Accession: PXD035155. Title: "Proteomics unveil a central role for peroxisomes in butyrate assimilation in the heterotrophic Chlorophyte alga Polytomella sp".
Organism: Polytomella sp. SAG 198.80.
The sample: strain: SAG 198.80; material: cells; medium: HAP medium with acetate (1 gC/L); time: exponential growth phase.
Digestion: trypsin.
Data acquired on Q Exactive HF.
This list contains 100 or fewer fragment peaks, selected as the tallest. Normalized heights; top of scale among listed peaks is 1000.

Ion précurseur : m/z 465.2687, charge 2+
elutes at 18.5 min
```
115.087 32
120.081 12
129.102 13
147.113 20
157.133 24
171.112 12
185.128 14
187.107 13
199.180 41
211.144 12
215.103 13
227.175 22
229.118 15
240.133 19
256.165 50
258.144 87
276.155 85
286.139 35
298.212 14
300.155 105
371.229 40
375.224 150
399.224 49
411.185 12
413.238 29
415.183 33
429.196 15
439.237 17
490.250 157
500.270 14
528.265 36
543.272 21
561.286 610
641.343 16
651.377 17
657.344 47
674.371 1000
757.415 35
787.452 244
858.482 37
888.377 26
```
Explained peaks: {"y1+ +K": 147.113, "y2+ +E": 276.155, "y3+ +V": 375.224, "y4+ +D": 490.250, "y5+ +A": 561.286, "y6+ +L": 674.371, "y7+ +I": 787.452, "b3+ +AAI": 256.165, "y1-H2O+": 129.102, "y2-H2O+": 258.144, "y5-H2O+": 543.272, "y6-NH3+": 657.344, "a2+": 115.087, "internal-AI-CO": 157.133, "internal-AI": 185.128, "internal-DV-CO": 187.107, "internal-IL-CO": 199.180, "internal-DV": 215.103, "internal-IL": 227.175, "internal-VE": 229.118, "internal-ADV": 286.139, "internal-AIL": 298.212, "internal-LAD": 300.155, "internal-LADV": 399.224, "internal-ILAD": 413.238, "internal-ADVE": 415.183}
Rank 1: AAILADVEK (confidence 0.99)
Mods: none | Chemical formula: C41H72N10O14 | Intensity explained: 90% | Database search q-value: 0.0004 | From protein: RmlD-like substrate binding domain-containing protein (PPAR00522_LOCUS10480, A0A7S0YFU6) | Residues: 42-50 | Measured neutral mass: 928.523 Da